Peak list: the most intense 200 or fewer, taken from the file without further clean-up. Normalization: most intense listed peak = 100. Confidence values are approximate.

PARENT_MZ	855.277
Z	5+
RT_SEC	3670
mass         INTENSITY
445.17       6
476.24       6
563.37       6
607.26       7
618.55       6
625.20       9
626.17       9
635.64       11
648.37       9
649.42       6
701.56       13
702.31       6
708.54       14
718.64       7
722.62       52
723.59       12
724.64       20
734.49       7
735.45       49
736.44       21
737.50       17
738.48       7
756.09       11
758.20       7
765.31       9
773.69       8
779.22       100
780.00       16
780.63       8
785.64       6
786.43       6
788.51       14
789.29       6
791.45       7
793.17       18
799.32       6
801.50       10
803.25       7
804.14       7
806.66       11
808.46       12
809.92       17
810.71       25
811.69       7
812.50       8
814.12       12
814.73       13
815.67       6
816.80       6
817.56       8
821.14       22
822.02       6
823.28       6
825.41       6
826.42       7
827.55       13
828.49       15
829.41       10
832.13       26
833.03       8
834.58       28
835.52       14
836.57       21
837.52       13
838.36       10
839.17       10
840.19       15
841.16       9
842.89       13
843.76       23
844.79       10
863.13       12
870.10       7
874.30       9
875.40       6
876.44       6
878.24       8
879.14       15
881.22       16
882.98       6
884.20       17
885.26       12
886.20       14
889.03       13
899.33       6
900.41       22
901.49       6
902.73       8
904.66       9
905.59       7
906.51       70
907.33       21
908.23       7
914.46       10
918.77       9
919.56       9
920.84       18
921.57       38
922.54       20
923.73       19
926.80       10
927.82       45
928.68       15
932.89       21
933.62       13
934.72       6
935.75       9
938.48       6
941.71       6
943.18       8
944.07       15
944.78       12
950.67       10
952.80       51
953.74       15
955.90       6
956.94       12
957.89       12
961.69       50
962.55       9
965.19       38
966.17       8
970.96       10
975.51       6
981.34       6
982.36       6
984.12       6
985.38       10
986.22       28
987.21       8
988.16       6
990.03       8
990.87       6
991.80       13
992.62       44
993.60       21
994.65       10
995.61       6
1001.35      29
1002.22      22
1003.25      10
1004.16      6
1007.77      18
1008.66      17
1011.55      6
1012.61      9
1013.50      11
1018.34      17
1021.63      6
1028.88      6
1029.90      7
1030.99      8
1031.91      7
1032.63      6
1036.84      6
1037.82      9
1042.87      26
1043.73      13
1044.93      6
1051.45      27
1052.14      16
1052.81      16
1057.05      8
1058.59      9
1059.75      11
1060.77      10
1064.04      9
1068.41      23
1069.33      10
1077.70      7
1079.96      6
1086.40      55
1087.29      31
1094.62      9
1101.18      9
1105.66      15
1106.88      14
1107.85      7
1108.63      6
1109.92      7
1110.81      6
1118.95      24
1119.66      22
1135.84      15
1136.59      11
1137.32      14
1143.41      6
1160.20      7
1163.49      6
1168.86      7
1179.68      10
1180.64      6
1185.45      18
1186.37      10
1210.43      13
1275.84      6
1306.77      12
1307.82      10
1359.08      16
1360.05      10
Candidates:
#1 LLSHC[Propionamide]LLVTLAAHLPAEFTPAVHASLDKFLASVSTVLTSK (60%)
Observed mass: 4271.349 Da
Fragment ions: 648.37 is y(6)+, 735.45 is y(7)+, 834.58 is y(8)+, 921.57 is y(9)+, 992.62 is y(10)+, 1105.66 is y(11)+, 952.80 is y(18)++, 1037.82 is y(20)++, 1086.40 is y(21)++, 1210.43 is y(23)++, 906.51 is y(26)+++, 950.67 is b(8)+, 1306.77 is b(12)+, 722.62 is b(13)++, 779.22 is b(14)++, 927.82 is b(17)++, 1135.84 is b(21)++, 965.19 is b(27)+++, 736.44 is y(7)+ iso1, 835.52 is y(8)+ iso1, 922.54 is y(9)+ iso1, 993.60 is y(10)+ iso1, 1307.82 is b(12)+ iso1

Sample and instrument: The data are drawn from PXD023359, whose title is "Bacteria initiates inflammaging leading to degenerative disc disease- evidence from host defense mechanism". The origin of the sample is Homo sapiens. Sample details: clinical group: herniated disc. Digestion was done with trypsin. Fragmentation was carried out by CID, with LTQ Orbitrap Velos as the instrument. Fragment m/z values are accurate only to about 0.5.